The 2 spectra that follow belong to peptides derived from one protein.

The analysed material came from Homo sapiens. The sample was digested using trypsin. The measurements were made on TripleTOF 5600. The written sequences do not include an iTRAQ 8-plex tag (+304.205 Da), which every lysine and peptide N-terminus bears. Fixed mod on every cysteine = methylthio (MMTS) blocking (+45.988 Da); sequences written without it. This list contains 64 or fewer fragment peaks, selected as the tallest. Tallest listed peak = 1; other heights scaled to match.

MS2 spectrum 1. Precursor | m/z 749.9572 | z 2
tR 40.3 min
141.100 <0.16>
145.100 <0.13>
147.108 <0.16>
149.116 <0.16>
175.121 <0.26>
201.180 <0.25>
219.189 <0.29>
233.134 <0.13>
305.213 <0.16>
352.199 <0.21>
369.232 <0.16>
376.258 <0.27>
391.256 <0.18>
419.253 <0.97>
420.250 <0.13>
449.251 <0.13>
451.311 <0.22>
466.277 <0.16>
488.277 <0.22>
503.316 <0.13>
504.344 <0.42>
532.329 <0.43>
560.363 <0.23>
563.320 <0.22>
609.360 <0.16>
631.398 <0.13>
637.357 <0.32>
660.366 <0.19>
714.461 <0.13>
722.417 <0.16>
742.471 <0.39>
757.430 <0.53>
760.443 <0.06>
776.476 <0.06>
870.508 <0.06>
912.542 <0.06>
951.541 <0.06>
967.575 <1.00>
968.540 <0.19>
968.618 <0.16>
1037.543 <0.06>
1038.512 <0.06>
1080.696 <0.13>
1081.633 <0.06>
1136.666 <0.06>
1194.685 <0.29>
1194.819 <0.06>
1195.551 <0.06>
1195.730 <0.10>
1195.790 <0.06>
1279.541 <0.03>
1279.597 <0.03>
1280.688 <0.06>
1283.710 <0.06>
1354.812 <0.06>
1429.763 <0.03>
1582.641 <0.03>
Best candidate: NLPLPPPPPPR (secure, 99%)
Fragment assignments:
141.100 <0.16> [?]
145.100 <0.13> [?]
147.108 <0.16> [?]
149.116 <0.16> [?]
175.121 <0.26> [y1]
201.180 <0.25> [?]
219.189 <0.29> [?]
233.134 <0.13> [?]
305.213 <0.16> [whole tag]
352.199 <0.21> [y3-NH3]
369.232 <0.16> [y3]
376.258 <0.27> [?]
391.256 <0.18> [a1]
419.253 <0.97> [b1]
420.250 <0.13> [?]
449.251 <0.13> [y4-NH3]
451.311 <0.22> [?]
466.277 <0.16> [y4]
488.277 <0.22> [?]
503.316 <0.13> [?]
504.344 <0.42> [a2]
532.329 <0.43> [b2]
560.363 <0.23> [?]
563.320 <0.22> [y5]
609.360 <0.16> [?]
631.398 <0.13> [?]
637.357 <0.32> [?]
660.366 <0.19> [y6]
714.461 <0.13> [?]
722.417 <0.16> [?]
742.471 <0.39> [b4]
757.430 <0.53> [y7]
760.443 <0.06> [?]
776.476 <0.06> [?]
870.508 <0.06> [y8]
912.542 <0.06> [?]
951.541 <0.06> [?]
967.575 <1.00> [y9]
968.540 <0.19> [?]
968.618 <0.16> [?]
1037.543 <0.06> [?]
1038.512 <0.06> [?]
1080.696 <0.13> [?]
1081.633 <0.06> [?]
1136.666 <0.06> [?]
1194.685 <0.29> [?]
1194.819 <0.06> [?]
1195.551 <0.06> [?]
1195.730 <0.10> [?]
1195.790 <0.06> [?]
1279.541 <0.03> [?]
1279.597 <0.03> [?]
1280.688 <0.06> [?]
1283.710 <0.06> [?]
1354.812 <0.06> [?]
1429.763 <0.03> [?]
1582.641 <0.03> [?]

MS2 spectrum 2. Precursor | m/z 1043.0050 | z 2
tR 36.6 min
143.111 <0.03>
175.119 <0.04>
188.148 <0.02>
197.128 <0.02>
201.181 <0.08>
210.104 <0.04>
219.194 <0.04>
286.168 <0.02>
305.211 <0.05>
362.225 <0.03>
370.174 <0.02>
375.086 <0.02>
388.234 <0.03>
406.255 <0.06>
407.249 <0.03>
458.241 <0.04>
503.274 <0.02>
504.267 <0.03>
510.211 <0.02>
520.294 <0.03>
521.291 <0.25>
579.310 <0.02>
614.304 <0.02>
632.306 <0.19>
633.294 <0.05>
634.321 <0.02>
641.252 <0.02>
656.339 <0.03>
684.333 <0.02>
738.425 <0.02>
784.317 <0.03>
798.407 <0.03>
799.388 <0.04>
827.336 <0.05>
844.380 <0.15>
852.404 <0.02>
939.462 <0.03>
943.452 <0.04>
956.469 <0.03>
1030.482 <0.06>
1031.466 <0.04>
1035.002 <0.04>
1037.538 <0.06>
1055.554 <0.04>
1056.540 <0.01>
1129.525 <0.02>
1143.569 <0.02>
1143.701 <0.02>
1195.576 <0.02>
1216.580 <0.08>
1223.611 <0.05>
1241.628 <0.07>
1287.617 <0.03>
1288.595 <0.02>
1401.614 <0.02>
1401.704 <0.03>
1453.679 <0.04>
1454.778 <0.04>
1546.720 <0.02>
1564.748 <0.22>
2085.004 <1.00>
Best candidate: TDYNASVSVPDSSGPER (secure, 99%)
Fragment assignments:
143.111 <0.03> [?]
175.119 <0.04> [y1]
188.148 <0.02> [?]
197.128 <0.02> [?]
201.181 <0.08> [?]
210.104 <0.04> [?]
219.194 <0.04> [?]
286.168 <0.02> [?]
305.211 <0.05> [?]
362.225 <0.03> [?]
370.174 <0.02> [?]
375.086 <0.02> [?]
388.234 <0.03> [?]
406.255 <0.06> [b1]
407.249 <0.03> [?]
458.241 <0.04> [y4]
503.274 <0.02> [b2-H2O]
504.267 <0.03> [?]
510.211 <0.02> [?]
520.294 <0.03> [?]
521.291 <0.25> [b2]
579.310 <0.02> [?]
614.304 <0.02> [?]
632.306 <0.19> [y6]
633.294 <0.05> [?]
634.321 <0.02> [?]
641.252 <0.02> [?]
656.339 <0.03> [?]
684.333 <0.02> [?]
738.425 <0.02> [?]
784.317 <0.03> [?]
798.407 <0.03> [b4]
799.388 <0.04> [?]
827.336 <0.05> [?]
844.380 <0.15> [y8]
852.404 <0.02> [b5-NH3]
939.462 <0.03> [?]
943.452 <0.04> [y9]
956.469 <0.03> [b6]
1030.482 <0.06> [y10]
1031.466 <0.04> [?]
1035.002 <0.04> [?]
1037.538 <0.06> [b7-H2O]
1055.554 <0.04> [?]
1056.540 <0.01> [?]
1129.525 <0.02> [?]
1143.569 <0.02> [?]
1143.701 <0.02> [?]
1195.576 <0.02> [?]
1216.580 <0.08> [y12]
1223.611 <0.05> [b9-H2O]
1241.628 <0.07> [b9]
1287.617 <0.03> [y13]
1288.595 <0.02> [?]
1401.614 <0.02> [?]
1401.704 <0.03> [?]
1453.679 <0.04> [?]
1454.778 <0.04> [?]
1546.720 <0.02> [y15-H2O]
1564.748 <0.22> [y15]
2085.004 <1.00> [precursor]

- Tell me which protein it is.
  Heterogeneous nuclear ribonucleoprotein K (HNRNPK, P61978).

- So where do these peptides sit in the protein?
  TDYNASVSVPDSSGPER (70-86), NLPLPPPPPPR (306-316).

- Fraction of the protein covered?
  28 of 463 residues, which is 6%.